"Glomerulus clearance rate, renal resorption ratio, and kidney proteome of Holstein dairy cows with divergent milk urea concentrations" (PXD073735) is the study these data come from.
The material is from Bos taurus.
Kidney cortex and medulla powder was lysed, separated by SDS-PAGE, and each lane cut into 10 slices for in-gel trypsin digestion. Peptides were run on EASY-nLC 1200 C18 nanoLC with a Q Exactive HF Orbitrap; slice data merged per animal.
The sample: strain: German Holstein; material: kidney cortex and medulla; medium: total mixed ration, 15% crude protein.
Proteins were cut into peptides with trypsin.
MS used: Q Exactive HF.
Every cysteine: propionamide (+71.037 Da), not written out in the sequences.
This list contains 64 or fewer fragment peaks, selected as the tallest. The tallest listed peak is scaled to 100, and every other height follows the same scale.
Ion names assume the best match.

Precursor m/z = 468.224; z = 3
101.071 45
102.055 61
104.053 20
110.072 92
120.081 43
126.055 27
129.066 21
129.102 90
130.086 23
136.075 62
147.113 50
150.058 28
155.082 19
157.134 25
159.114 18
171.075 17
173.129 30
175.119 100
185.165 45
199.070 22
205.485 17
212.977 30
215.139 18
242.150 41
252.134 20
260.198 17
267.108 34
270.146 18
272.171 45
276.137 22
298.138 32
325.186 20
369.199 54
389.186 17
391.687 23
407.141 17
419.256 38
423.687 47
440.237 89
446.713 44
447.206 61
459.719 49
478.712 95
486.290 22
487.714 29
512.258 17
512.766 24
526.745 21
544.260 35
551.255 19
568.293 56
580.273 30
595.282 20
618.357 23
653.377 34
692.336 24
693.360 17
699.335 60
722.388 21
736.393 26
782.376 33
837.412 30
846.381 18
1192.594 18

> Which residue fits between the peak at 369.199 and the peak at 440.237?
Difference 71.038, in line with alanine (A) (residue mass 71.037).

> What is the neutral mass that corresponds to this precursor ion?
Neutral mass = 3 × (m/z − 1.00728) = 1401.650 Da.

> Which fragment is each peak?
175.119: y1
369.199: y3
440.237: y4
568.293: y5
699.335: y6
846.381: y7
423.687: y7++
487.714: y8++
544.260: y9++
276.137: y5-NH3++
782.376: y7-CH4SO
391.687: y7-CH4SO++
512.258: y9-CH4SO++
199.070: b2-H2O
298.138: b3-H2O
102.055: a1
389.186: int(LQM(ox))
407.141: int(QM(ox)M)
101.071: immonium Q
104.053: immonium M
110.072: immonium H

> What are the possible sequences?
ESVLQM(ox)MQAGHR - very strong, 98%

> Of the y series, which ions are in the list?
y1, y3, y4, y5, y6, y7, y8 and y9.

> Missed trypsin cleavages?
Missed sites: 0.